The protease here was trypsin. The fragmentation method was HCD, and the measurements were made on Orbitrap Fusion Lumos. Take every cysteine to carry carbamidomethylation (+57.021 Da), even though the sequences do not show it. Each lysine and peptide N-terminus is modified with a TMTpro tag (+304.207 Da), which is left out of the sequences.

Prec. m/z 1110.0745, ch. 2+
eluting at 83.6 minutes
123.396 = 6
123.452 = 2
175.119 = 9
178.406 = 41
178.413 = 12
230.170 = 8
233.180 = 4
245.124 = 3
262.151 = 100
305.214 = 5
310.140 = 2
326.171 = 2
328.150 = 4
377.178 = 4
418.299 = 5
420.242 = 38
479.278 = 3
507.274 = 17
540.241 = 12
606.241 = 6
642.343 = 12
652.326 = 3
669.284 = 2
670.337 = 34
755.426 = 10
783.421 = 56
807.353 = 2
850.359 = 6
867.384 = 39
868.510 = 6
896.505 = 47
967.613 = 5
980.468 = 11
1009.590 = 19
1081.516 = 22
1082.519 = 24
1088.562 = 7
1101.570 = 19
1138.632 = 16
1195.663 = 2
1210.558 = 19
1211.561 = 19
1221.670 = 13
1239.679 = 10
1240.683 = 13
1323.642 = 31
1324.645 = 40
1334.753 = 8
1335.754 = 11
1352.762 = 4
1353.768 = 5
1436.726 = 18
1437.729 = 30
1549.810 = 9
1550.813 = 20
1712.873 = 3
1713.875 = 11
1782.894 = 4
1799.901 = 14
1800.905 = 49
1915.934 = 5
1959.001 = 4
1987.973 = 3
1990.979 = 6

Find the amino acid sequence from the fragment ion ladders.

Precursor: m/z 1110.0745; charge: 2+; neutral mass: 2218.134 Da.

Reading the y ions from the C-terminus, with water plus a proton (19.018) as the start:
y1 175.119: +156.101 = R
y2 262.151: +87.032 = S
y3 377.178: +115.027 = D
y4 540.241: +163.063 = Y
y5 669.284: +129.043 = E
y7 867.384: +198.100 = a gap consistent with P + T
y8 980.468: +113.084 = L/I
y9 1081.516: +101.048 = T
y10 1210.558: +129.042 = E
y11 1323.642: +113.084 = L/I
y12 1436.726: +113.084 = L/I
y13 1549.810: +113.084 = L/I
y14 1712.873: +163.063 = Y
y15 1799.901: +87.028 = S
Intact peptide (MH+) less the final y ion: 419.24 = D with the terminal +304.21

The b ions, taken from the N-terminus, build up from a proton (1.007):
b1 420.242: +419.235 = D with the terminal +304.21
b2 507.274: +87.032 = S
b3 670.337: +163.063 = Y
b4 783.421: +113.084 = L/I
b5 896.505: +113.084 = L/I
b6 1009.590: +113.085 = L/I
b7 1138.632: +129.042 = E
b8 1239.679: +101.047 = T
b9 1352.762: +113.083 = L/I

Reading, N- to C-terminus: DSYLLLETL[198.100 Da]EYDSR (unresolved stretches are given as masses). L stands for leucine or isoleucine, which have the same mass.

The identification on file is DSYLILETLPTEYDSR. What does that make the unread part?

Gap 198.100 -> PT (198.100)
Its calculated mass is 2218.133 Da, and the precursor gives 2218.134.

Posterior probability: 99%
Marked peaks:
y1	175.119
y2-NH3	245.124
y2	262.151
whole tag	305.214
PTE-H2O internal	310.140
PTE internal	328.150
y3	377.178
b1	420.242
a2	479.278
b2	507.274
y4	540.241
PTEYD internal	606.241
a3	642.343
b3-H2O	652.326
y5	669.284
b3	670.337
a4	755.426
b4	783.421
y7-NH3	850.359
y7	867.384
a5	868.510
b5	896.505
y8	980.468
b6	1009.590
y9	1081.516
y9 isotope	1082.519
parent-NH3^2+	1101.570
b7	1138.632
y10	1210.558
y10 isotope	1211.561
b8-H2O	1221.670
b8	1239.679
b8 isotope	1240.683
y11	1323.642
y11 isotope	1324.645
b9-H2O	1334.753
b9-H2O isotope	1335.754
b9	1352.762
b9 isotope	1353.768
y12	1436.726
y12 isotope	1437.729
y13	1549.810
y14	1712.873
y15-NH3	1782.894
y15	1799.901